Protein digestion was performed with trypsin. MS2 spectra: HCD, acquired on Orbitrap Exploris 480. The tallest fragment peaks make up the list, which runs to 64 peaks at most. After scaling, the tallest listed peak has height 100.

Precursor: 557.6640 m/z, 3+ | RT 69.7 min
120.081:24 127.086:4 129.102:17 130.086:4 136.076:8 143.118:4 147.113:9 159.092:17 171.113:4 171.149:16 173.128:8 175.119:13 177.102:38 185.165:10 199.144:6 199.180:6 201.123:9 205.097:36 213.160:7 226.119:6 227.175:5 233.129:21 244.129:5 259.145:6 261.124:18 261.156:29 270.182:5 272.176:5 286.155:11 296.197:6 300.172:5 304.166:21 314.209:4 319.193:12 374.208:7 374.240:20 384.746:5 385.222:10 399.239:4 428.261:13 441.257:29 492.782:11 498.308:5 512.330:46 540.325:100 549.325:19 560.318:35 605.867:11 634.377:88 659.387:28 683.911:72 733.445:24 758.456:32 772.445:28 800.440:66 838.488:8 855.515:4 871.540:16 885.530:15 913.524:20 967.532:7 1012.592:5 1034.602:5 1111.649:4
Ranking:
* RQVGVPYIVVWLNK [99%]
Chemical formula: C80H127N21O18 | Calculated monoisotopic mass: 1669.9668 Da | Cleavages seen: 10 of 13 | Organism: Dehalobacter restrictus | Neutral mass: 1669.970 Da | Specificity: one end was not made by the enzyme | Order not fixed by the main ion series: R1-G4
Peak annotations: b5 540.325, b7 800.440, a5 512.330, y4 560.318, y6 758.456, y2 261.156, b4 441.257, a7 772.445, y5 659.387, y3 374.240, b8 913.524, y1-H2O 129.102, imm(W) 159.092, y7 871.540, a8 885.530, b6^2 319.193, int(VVW) 385.222, y1 147.113, imm(Y) 136.076, int(PYI) 374.208, b9 1012.592, int(IVVW) 498.308, y2-NH3 244.129, y8 1034.602, y1-NH3 130.086, int(VWL) 399.239